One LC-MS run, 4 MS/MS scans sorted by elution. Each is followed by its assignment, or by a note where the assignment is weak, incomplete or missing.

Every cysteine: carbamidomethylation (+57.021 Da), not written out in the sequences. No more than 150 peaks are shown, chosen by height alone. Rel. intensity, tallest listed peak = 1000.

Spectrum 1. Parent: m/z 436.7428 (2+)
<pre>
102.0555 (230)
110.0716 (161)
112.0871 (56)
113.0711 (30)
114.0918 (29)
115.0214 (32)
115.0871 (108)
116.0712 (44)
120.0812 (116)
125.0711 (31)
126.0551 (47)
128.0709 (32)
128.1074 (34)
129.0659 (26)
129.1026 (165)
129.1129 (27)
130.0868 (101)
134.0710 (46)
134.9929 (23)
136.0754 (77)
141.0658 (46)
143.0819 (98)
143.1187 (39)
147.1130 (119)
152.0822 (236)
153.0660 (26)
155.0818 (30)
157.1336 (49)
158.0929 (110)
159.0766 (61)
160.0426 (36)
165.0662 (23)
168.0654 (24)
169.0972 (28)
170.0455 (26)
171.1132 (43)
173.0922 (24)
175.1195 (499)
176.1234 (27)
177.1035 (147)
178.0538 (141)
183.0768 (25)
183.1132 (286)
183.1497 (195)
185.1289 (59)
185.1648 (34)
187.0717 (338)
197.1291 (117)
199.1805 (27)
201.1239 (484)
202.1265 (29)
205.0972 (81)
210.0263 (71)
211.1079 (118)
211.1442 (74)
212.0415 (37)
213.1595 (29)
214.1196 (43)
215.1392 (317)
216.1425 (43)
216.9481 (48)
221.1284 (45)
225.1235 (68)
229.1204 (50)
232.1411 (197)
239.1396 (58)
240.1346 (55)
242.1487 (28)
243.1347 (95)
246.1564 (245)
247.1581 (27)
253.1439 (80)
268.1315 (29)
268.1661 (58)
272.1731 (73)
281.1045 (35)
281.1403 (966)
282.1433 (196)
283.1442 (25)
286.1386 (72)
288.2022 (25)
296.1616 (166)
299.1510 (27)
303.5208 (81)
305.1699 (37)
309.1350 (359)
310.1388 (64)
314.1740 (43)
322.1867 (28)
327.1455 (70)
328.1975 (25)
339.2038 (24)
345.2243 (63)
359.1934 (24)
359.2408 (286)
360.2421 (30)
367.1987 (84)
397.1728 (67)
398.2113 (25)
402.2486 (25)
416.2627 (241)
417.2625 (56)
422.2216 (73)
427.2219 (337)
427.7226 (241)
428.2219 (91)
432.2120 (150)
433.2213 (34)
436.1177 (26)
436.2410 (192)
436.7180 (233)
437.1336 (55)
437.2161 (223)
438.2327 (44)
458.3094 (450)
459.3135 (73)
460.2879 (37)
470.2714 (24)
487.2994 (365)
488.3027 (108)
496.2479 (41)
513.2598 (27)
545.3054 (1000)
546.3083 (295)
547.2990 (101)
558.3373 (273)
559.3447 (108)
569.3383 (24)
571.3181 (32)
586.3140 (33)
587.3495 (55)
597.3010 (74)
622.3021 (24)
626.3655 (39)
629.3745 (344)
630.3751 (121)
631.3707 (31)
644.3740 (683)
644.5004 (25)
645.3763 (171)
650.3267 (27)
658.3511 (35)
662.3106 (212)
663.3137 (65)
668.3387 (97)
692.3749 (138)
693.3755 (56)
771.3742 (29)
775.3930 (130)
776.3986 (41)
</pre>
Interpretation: EVGEVIAR, probability 0.90
Share of listed intensity explained: 23%
Marked peaks: 102.0555 a1, 112.0871 Imm-R-NH3, 129.1129 Imm-R, 158.0929 y1-NH3, 175.1195 y1, 176.1234 y1 isotope, 201.1239 a2, 202.1265 a2 isotope, 211.1079 b2-H2O, 229.1204 b2, 246.1564 y2, 247.1581 y2 isotope, 268.1315 b3-H2O, 286.1386 b3, 314.1740 y6-NH3++, 359.2408 y3, 360.2421 y3 isotope, 397.1728 b4-H2O, 458.3094 y4, 459.3135 y4 isotope, 569.3383 y5-H2O, 587.3495 y5, 626.3655 y6-H2O, 644.3740 y6, 645.3763 y6 isotope

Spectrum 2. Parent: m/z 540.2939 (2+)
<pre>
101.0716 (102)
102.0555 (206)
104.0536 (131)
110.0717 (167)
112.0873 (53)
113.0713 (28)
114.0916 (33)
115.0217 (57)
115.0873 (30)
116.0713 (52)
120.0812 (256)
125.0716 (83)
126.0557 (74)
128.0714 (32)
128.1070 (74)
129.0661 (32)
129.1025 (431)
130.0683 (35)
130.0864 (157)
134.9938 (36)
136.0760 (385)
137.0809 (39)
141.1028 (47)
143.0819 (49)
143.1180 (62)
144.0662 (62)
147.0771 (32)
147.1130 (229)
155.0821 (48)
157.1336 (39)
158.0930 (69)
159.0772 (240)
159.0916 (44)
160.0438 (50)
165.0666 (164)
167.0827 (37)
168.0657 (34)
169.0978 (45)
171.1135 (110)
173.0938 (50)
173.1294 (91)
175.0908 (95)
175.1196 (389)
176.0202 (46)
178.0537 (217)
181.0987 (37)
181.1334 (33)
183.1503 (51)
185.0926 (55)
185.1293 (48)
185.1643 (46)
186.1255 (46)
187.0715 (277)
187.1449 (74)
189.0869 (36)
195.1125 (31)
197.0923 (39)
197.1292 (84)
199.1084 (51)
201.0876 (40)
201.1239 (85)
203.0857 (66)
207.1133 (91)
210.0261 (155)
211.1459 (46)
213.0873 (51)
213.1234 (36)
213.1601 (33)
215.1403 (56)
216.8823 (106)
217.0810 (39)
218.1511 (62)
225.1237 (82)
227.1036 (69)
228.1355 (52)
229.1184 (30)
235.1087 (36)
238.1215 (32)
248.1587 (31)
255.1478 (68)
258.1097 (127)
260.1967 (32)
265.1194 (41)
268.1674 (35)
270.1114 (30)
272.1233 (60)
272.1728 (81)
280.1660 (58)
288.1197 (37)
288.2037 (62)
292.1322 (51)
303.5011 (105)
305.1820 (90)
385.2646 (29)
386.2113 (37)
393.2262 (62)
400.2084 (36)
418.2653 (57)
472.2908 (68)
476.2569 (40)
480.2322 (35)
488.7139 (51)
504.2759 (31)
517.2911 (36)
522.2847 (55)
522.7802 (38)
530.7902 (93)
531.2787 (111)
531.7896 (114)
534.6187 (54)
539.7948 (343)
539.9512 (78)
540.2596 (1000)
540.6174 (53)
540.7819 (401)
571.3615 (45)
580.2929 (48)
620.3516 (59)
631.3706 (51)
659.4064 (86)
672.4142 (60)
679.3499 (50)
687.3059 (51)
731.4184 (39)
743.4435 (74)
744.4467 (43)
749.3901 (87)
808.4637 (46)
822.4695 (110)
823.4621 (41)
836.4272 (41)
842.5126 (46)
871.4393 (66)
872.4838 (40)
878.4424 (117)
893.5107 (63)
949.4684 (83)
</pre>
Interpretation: DAAYQIISAK, probability 0.95
Share of listed intensity explained: 22%
Marked peaks: 101.0716 Imm-Q, 129.1025 y1-H2O, 130.0864 y1-NH3, 136.0760 Imm-Y, 137.0809 Imm-Y isotope, 147.1130 y1, 159.0772 a2, 187.0715 b2, 201.1239 y2-NH3, 218.1511 y2, 258.1097 b3, 305.1820 y3, 418.2653 y4, 531.2787 prec-H2O++, 659.4064 y6, 822.4695 y7, 893.5107 y8

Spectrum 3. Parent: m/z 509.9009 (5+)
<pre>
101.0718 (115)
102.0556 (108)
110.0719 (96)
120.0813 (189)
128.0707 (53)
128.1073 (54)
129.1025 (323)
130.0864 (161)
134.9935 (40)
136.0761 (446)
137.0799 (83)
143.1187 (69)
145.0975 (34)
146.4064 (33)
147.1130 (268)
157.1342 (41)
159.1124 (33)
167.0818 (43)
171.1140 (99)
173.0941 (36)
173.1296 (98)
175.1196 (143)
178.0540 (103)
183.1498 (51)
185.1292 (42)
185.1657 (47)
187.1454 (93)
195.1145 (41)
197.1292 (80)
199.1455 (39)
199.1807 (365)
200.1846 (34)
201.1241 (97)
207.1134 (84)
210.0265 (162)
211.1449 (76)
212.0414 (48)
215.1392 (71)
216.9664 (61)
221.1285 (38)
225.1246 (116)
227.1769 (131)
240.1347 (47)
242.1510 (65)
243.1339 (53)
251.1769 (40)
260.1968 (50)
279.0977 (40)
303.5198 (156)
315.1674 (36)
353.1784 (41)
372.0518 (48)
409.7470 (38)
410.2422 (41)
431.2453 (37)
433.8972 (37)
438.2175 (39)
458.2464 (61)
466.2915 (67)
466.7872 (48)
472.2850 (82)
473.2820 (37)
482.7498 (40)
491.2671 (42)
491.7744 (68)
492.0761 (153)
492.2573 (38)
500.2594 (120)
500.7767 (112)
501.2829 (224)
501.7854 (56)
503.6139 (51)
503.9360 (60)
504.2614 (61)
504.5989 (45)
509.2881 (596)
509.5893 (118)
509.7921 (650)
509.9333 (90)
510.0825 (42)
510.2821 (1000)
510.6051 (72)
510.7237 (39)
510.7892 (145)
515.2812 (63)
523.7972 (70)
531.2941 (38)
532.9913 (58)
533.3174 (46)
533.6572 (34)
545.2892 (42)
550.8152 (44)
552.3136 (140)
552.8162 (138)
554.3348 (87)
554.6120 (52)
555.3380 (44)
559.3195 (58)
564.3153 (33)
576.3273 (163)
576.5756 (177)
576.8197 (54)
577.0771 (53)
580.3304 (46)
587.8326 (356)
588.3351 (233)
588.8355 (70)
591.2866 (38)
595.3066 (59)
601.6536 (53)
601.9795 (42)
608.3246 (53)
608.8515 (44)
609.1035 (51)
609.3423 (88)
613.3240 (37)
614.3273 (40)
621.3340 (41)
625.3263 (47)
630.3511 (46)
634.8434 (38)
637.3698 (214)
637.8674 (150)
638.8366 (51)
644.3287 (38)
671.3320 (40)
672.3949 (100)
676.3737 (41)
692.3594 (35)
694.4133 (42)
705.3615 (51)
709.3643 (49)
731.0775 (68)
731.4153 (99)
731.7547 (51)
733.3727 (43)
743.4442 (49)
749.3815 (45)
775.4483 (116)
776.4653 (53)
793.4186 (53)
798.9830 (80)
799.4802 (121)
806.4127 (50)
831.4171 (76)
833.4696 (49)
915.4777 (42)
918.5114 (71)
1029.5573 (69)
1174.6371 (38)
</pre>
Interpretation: LLQSQNHKPLLVAGDIYRPAAIK, probability 0.95
Share of listed intensity explained: 30%
Marked peaks: 101.0718 Imm-Q, 110.0719 Imm-H, 129.1025 y1-H2O, 130.0864 y1-NH3, 136.0761 Imm-Y, 137.0799 Imm-Y isotope, 147.1130 y1, 199.1807 a2, 200.1846 a2 isotope, 227.1769 b2, 240.1347 internal-PAA, 260.1968 y2, 409.7470 y7++, 466.2915 y8++, 515.2812 b9-NH3++, 523.7972 b9++, 532.9913 y15+++, 552.3136 y10++, 552.8162 y10++ isotope, 580.3304 b10++, 587.8326 y11++, 588.3351 y11++ isotope, 588.8355 y11++ 2nd isotope, 637.3698 y12++, 637.8674 y12++ isotope, 731.0775 y20+++, 731.4153 y20+++ isotope, 731.7547 y20+++ 2nd isotope, 798.9830 y15++, 799.4802 y15++ isotope, 1029.5573 b9-NH3

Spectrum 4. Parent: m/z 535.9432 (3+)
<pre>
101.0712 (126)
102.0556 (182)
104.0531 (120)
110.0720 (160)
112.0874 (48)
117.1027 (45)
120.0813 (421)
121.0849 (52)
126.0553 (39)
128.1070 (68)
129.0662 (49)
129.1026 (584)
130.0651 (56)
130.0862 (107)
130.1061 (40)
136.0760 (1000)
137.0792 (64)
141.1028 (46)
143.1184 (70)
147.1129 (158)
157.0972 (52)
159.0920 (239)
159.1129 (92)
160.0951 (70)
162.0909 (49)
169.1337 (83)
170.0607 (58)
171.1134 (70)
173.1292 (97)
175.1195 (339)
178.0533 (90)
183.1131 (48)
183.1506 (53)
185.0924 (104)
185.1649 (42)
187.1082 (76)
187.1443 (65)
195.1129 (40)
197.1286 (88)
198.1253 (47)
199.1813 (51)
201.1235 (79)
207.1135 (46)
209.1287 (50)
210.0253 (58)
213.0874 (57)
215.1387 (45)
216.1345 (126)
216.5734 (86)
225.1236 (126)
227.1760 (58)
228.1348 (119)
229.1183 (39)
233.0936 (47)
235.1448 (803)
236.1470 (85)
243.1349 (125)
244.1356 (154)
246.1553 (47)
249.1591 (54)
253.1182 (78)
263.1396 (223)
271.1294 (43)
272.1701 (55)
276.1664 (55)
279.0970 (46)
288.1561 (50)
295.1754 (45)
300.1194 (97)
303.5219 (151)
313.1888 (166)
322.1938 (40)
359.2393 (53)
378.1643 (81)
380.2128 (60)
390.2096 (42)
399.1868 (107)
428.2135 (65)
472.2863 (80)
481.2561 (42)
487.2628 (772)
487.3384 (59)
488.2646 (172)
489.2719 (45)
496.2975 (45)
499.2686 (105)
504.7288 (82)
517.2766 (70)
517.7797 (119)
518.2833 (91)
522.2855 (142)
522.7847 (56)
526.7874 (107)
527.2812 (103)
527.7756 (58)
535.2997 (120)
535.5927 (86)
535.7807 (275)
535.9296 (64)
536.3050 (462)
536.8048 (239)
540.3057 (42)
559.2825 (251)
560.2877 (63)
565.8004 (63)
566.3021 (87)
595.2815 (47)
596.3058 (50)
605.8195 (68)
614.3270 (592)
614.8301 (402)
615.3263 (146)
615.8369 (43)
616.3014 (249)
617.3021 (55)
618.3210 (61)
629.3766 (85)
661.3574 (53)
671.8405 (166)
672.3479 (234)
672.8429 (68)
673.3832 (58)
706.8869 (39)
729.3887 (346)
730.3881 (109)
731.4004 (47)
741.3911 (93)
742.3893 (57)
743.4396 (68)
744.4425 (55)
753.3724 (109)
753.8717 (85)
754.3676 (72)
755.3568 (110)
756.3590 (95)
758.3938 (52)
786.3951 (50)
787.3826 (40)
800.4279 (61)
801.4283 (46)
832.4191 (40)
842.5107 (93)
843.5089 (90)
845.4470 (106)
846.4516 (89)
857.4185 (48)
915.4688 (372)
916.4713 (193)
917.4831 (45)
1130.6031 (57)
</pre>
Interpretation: no peptide assigned

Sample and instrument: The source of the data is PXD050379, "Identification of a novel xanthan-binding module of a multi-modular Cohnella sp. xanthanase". Organism of origin: Cohnella sp. Recorded for this sample: strain: 56 VKM B-36720; genome: JAZDQE000000000; material: culture supernatant (secretome); extract: in-gel tryptic digest. The digest was prepared with trypsin. Measured on Q Exactive HF (HCD).